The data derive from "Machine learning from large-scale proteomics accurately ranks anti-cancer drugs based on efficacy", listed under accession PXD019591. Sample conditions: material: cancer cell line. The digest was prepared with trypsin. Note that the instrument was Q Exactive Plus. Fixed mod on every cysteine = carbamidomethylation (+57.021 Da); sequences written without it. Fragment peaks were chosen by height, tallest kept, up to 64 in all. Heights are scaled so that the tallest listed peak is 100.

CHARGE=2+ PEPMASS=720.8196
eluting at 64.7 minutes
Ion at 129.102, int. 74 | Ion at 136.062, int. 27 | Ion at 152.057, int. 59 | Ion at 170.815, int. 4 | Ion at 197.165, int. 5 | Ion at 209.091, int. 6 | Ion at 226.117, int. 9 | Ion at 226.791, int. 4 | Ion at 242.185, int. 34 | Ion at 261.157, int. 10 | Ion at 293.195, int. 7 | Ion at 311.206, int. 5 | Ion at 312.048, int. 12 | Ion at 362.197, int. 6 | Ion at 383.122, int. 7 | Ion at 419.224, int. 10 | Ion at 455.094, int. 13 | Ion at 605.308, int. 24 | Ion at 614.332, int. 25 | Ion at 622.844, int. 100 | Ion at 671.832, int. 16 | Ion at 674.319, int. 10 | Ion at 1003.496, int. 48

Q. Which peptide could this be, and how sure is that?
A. KLS[Phospho]FLS[Phospho]WGTNK, probability 99%

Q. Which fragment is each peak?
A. y1-H2O (129.102); b2 (242.185); y5 (605.308); p-H3PO4++ (671.832); y6-H3PO4 (674.319); y4 (419.224); y2 (261.157); y3 (362.197); b3-H3PO4 (311.206)

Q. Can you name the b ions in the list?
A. b2.